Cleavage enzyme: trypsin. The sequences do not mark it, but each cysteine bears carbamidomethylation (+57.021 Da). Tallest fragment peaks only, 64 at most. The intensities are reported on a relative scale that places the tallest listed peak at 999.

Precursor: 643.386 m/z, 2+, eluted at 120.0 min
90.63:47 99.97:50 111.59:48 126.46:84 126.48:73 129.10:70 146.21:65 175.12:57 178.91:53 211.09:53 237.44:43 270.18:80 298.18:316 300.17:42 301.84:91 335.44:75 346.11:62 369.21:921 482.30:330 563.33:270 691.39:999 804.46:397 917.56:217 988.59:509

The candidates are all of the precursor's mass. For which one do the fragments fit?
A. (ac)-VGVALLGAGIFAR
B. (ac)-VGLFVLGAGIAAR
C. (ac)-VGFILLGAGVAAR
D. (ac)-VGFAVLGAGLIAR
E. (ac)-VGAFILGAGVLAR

A
Matches among the b and y ions: 9 for A, 1 for B, 1 for C, 1 for D and 1 for E.

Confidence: very high
Labelled peaks: 175.12: y1; 270.18: a3; 298.18: b3; 369.21: b4; 482.30: b5; 563.33: y5; 691.39: y7; 804.46: y8; 917.56: y9; 988.59: y10